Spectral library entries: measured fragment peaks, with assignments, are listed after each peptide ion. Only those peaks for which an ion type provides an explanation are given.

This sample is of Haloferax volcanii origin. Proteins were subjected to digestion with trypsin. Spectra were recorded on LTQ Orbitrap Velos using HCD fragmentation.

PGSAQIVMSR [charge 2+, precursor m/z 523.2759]
101.071   55 Imm-Q
112.087   27 Imm-R-NH3
127.087   222 a2
131.081   34 internal SA-CO
145.060   19 internal GS
155.082   471 b2
158.092   47 y1-NH3
159.076   43 internal SA
175.119   203 y1
198.087   39 internal GSA-H2O
200.103   96 internal AQ
213.159   37 internal IV
214.119   46 a3
214.155   33 internal QI-CO
216.098   21 internal GSA
224.103   111 b3-H2O
242.114   342 b3
242.150   36 internal QI
245.124   113 y2-NH3
262.151   81 y2
285.156   76 a4
287.135   78 internal SAQ
295.140   118 b4-H2O
313.151   128 b4
313.187   50 internal AQI
341.219   34 internal QIV
344.156   73 internal GSAQ
376.165   105 y3-NH3
393.191   164 y3
400.219   38 internal SAQI
413.216   21 a5
423.200   28 b5-H2O
441.210   112 b5
475.234   46 y4-NH3
492.260   400 y4
526.297   22 a6
554.293   30 b6
605.344   399 y5
715.391   44 y6-H2O
716.376   127 y6-NH3
733.402   345 y6
787.411   21 y7-NH3
804.440   251 y7
873.464   27 y8-H2O
874.448   34 y8-NH3
891.472   382 y8
930.482   91 y9-H2O
931.472   104 y9-NH3
948.494   999 y9
Match confidence: near certain